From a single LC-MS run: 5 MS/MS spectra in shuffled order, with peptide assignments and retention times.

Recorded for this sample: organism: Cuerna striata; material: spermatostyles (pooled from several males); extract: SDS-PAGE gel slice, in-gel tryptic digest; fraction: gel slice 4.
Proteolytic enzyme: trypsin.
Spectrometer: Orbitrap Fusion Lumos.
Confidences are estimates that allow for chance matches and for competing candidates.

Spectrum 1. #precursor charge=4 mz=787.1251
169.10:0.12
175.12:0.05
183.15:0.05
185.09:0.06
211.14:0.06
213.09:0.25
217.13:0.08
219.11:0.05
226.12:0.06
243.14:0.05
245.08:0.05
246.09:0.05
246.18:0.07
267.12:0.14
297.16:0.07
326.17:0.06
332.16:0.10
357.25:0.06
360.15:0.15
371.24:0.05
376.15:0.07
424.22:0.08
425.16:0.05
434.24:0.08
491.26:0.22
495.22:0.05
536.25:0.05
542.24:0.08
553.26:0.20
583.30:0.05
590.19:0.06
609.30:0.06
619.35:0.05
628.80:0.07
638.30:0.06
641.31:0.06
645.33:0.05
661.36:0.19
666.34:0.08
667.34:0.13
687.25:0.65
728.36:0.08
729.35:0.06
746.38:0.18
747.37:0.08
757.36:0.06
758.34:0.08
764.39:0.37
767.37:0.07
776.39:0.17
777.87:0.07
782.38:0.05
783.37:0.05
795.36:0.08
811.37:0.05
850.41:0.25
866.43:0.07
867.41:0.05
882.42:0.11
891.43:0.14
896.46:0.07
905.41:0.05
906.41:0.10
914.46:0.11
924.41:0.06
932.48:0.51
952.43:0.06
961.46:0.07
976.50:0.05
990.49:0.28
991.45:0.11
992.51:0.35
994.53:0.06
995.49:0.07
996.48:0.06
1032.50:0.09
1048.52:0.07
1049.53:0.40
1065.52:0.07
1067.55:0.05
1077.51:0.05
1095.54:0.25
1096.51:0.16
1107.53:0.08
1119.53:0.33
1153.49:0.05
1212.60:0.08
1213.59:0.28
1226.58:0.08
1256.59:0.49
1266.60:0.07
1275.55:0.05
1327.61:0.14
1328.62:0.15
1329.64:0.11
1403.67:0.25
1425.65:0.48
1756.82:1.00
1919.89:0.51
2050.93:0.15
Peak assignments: 169.10 [int. PA] | 226.12 [b2-NH3] | 243.14 [b2] | 246.09 [int. GGM] | 246.18 [y2] | 297.16 [int. PAQ] | 332.16 [int. PAY] | 434.24 [y4] | 491.26 [y5] | 628.80 [y12 2+] | 645.33 [b6-H2O] | 661.36 [y7] | 746.38 [b7-H2O] | 747.37 [b7-NH3] | 757.36 [y14-H2O 2+] | 764.39 [b7] | 776.39 [y8] | 850.41 [y16 2+] | 891.43 [y9] | 906.41 [y25 3+] | 914.46 [b9-H2O] | 932.48 [b9] | 990.49 [y10] | 1067.55 [a10] | 1095.54 [b10] | 1119.53 [y11] | 1226.58 [b11] | 1256.59 [y12] | 1403.67 [y13] | 1756.82 [y17] | 1919.89 [y18] | 2050.93 [y19]
Top candidate: KNSVFSTPAYMYGPAQFHEVDDGIGGMVK, probability 0.99
Eluted at 92.6 min

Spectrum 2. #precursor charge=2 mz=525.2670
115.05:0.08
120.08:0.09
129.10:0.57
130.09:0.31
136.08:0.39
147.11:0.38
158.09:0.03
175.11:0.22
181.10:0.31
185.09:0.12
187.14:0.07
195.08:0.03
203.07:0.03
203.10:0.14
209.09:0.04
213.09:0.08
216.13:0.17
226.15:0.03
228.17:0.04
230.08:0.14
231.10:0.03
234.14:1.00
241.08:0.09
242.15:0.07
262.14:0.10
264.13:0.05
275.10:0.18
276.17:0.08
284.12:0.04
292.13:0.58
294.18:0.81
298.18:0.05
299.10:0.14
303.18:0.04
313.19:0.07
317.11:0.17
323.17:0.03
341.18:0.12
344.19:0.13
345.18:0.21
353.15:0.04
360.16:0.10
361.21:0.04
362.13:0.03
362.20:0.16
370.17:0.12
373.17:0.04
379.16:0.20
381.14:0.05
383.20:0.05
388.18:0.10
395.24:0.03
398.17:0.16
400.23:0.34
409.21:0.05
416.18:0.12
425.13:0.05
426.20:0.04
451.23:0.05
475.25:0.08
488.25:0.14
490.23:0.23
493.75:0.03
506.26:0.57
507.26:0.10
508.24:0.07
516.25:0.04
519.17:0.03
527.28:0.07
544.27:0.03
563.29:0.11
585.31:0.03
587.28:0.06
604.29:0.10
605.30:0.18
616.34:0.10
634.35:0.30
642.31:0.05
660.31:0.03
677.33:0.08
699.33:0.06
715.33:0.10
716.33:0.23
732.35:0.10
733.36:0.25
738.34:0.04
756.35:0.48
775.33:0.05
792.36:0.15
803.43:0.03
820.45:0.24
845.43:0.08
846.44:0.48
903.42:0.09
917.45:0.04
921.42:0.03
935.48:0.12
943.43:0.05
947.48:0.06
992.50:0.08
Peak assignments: 115.05 [b2] | 120.08 [F immonium] | 129.10 [y1-H2O] | 130.09 [y1-NH3] | 147.11 [y1] | 230.08 [b3] | 276.17 [y2-H2O] | 294.18 [y2] | 299.10 [b4-H2O] | 317.11 [b4] | 341.18 [int. KPD] | 360.16 [int. PDF] | 388.18 [a5] | 398.17 [b5-H2O] | 409.21 [y3] | 416.18 [b5] | 488.25 [y4-H2O] | 506.26 [y4] | 544.27 [b6] | 616.34 [y5-H2O] | 634.35 [y5] | 738.34 [b8-H2O] | 756.35 [b8] | 803.43 [y7-NH3] | 820.45 [y7] | 903.42 [b9] | 935.48 [y8] | 992.50 [y9]
Top candidate: GGDSVKPDFK, probability 0.99
Likely co-fragmented peptide: EEDNYPQR/2 at m/z 525.73, with 303.18 [y2] | 400.23 [y3] | 563.29 [y4] | 677.33 [y5] | 792.36 [y6]
Eluted at 33.7 min

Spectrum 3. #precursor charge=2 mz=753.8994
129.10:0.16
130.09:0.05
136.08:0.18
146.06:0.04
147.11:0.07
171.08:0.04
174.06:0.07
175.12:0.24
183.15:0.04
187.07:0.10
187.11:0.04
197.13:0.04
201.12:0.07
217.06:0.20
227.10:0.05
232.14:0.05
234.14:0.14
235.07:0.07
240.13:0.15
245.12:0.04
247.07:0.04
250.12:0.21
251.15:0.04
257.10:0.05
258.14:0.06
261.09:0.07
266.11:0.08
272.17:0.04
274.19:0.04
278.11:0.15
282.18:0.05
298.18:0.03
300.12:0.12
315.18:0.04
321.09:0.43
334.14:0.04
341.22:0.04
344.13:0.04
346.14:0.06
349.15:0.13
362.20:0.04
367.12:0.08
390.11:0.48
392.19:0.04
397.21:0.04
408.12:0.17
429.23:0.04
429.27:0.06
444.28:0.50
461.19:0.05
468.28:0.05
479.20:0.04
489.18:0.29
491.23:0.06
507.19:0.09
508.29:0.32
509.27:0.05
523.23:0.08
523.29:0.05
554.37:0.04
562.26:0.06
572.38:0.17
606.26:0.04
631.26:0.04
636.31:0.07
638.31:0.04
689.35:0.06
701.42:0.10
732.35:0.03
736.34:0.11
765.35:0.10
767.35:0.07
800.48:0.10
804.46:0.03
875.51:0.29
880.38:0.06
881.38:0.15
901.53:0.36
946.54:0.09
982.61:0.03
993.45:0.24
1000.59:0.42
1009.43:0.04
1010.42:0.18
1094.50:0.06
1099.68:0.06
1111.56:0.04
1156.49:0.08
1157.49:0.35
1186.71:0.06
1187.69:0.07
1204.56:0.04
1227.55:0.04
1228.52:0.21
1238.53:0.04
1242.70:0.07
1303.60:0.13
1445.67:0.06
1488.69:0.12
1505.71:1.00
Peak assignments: 129.10 [y1-H2O] | 130.09 [y1-NH3] | 146.06 [a1] | 147.11 [y1] | 174.06 [b1] | 234.14 [y2] | 257.10 [b2-CH4SO] | 298.18 [int. PIS] | 321.09 [b2] | 334.14 [int. M(ox)SV] | 344.13 [b3-CH4SO] | 390.11 [b3-H2O] | 408.12 [b3] | 429.23 [int. VTVE] | 444.28 [y4] | 468.28 [int. EKPI] | 479.20 [a4] | 489.18 [b4-H2O] | 507.19 [b4] | 554.37 [y5-H2O] | 572.38 [y5] | 606.26 [b5] | 701.42 [y6] | 800.48 [y7] | 901.53 [y8] | 1000.59 [y9] | 1099.68 [y10] | 1186.71 [y11]
Top candidate: (ac)-MM(ox)SVVTVEKPISK, probability 0.90; else (ac)-M(ox)MSVVTVEKPISK, probability 0.10
Eluted at 69.4 min

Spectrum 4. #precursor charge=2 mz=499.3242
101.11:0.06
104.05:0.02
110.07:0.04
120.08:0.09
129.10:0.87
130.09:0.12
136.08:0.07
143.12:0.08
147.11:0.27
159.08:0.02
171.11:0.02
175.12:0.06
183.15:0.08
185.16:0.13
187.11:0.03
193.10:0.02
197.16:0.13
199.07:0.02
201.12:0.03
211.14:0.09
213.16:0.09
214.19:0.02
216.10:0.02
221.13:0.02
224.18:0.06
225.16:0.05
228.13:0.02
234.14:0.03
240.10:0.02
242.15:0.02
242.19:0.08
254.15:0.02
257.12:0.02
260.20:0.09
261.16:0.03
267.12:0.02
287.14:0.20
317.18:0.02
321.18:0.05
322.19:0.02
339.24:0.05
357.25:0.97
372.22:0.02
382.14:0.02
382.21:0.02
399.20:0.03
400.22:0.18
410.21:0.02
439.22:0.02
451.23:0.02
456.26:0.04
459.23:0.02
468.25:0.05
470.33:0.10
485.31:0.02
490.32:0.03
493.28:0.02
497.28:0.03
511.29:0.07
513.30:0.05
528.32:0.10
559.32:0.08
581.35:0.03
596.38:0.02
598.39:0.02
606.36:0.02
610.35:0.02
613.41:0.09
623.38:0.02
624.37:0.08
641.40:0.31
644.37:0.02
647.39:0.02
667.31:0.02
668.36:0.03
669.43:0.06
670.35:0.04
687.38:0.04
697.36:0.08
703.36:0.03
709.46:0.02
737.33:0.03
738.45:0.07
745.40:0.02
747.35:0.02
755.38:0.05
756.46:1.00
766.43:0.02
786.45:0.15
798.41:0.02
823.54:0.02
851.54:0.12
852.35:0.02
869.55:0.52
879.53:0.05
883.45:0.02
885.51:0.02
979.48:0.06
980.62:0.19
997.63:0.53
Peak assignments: 101.11 [a1] | 129.10 [y1-H2O] | 130.09 [y1-NH3] | 147.11 [y1] | 159.08 [int. SA] | 183.15 [int. IP-CO] | 201.12 [int. LS] | 211.14 [int. IP] | 214.19 [a2] | 224.18 [b2-H2O] | 225.16 [b2-NH3] | 242.15 [int. QI] | 242.19 [b2] | 260.20 [y2] | 287.14 [int. SAQ] | 339.24 [y3-H2O] | 357.25 [y3] | 400.22 [int. LSAQ] | 470.33 [y4] | 490.32 [precursor-H2O 2+] | 511.29 [b5-NH3] | 528.32 [b5] | 598.39 [y5] | 613.41 [a6] | 623.38 [b6-H2O] | 624.37 [b6-NH3] | 641.40 [b6] | 669.43 [y6] | 738.45 [b7] | 756.46 [y7] | 823.54 [a8] | 851.54 [b8] | 869.55 [y8]
Top candidate: KLSAQIPLK, probability 0.99
Likely co-fragmented peptide: LVVQGLQNK/2 at m/z 499.80, with 213.16 [b2] | 261.16 [y2] | 559.32 [y5] | 687.38 [y6] | 786.45 [y7] | 885.51 [y8]
Eluted at 49.9 min

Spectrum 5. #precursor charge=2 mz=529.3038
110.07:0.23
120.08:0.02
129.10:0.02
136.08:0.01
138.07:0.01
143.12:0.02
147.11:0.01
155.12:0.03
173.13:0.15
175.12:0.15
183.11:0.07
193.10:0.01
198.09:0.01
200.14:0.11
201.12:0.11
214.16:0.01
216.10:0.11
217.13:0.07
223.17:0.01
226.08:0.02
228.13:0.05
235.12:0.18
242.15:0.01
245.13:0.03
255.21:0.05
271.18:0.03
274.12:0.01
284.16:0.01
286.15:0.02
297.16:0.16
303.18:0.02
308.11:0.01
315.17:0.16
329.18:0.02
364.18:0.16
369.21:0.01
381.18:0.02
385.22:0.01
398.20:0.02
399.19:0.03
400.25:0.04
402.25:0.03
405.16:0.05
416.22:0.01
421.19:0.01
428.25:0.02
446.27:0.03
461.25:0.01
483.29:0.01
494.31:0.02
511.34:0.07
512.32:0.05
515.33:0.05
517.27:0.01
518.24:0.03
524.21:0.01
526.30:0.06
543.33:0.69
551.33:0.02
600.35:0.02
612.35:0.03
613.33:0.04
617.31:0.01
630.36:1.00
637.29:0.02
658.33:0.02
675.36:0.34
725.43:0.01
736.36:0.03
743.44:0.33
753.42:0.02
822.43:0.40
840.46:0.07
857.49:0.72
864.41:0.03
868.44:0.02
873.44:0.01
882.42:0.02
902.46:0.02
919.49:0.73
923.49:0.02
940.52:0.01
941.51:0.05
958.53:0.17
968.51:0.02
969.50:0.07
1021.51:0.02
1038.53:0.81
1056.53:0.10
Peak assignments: 173.13 [a2] | 175.12 [y1] | 183.11 [b2-H2O] | 198.09 [int. TN-H2O] | 200.14 [int. NI-CO] | 201.12 [b2] | 216.10 [int. TN] | 228.13 [int. NI] | 297.16 [b3-H2O] | 315.17 [b3] | 329.18 [int. TNI] | 369.21 [int. PGLT] | 400.25 [a4] | 416.22 [int. TNIS] | 428.25 [b4] | 446.27 [y4] | 526.30 [y5-NH3] | 543.33 [y5] | 612.35 [y6-H2O] | 613.33 [y6-NH3] | 630.36 [y6] | 725.43 [y7-H2O] | 743.44 [y7] | 840.46 [y8-NH3] | 857.49 [y8] | 940.52 [y9-H2O] | 941.51 [y9-NH3] | 958.53 [y9]
Top candidate: VTNISPGLTR, probability 0.99
Likely co-fragmented peptide: HPFC(cam)IVQR/2 at m/z 528.77, with 235.12 [b2] | 303.18 [y2] | 402.25 [y3] | 515.33 [y4] | 675.36 [y5] | 822.43 [y6] | 919.49 [y7]
Eluted at 48.8 min